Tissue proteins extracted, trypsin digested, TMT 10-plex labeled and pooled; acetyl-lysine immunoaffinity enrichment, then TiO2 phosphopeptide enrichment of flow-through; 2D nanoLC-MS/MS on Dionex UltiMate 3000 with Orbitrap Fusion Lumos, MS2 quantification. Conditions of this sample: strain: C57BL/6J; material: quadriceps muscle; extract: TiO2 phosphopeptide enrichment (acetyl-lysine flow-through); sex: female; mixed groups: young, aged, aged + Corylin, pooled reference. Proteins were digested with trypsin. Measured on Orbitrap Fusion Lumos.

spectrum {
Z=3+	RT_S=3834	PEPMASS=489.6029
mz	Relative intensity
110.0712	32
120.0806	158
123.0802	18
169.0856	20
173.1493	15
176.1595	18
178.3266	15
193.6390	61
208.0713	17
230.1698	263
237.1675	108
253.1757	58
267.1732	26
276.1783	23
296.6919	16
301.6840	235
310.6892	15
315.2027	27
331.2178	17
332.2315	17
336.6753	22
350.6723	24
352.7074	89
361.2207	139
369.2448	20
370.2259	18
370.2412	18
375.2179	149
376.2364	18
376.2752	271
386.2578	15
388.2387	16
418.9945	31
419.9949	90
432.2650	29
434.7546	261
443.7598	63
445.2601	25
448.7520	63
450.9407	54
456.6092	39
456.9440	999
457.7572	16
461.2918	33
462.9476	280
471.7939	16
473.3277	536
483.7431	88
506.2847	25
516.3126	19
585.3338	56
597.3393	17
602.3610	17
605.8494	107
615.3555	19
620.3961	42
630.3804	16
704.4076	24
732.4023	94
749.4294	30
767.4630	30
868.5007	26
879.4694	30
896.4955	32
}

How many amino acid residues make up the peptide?
The peptide has 7 residues.

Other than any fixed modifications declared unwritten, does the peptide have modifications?
Yes. What should be reported: a TMT 6/10/11-plex tag on the N-terminus, phosphorylation on S3 and a TMT 6/10/11-plex tag on K7.

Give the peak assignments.
120.0806 = imm F, 193.6390 = b(1)²⁺, 230.1698 = tag ion, 237.1675 = y(2)²⁺, 267.1732 = b(2)²⁺, 301.6840 = b(3)-H3PO4²⁺, 350.6723 = b(3)²⁺, 375.2179 = b(4)-H3PO4²⁺, 376.2752 = y(1), 448.7520 = b(5)-H3PO4²⁺, 456.9440 = parent-H3PO4³⁺, 473.3277 = y(2), 516.3126 = b(2)-NH3, 602.3610 = b(3)-H3PO4, 620.3961 = y(3), 749.4294 = b(4)-H3PO4, 767.4630 = y(4), 896.4955 = b(5)-H3PO4

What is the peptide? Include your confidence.
[TMT6plex]-RFS[Phospho]FFPK[TMT6plex] (0.99)

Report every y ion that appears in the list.
y1, y2, y3 and y4.

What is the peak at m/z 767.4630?
Ion: y(4). m/z: 767.4630. Corresponds to the last 4 residues (FFPK), charge 1+.

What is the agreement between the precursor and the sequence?
That is an error of -1.4 ppm, since the calculated m/z is 489.6036.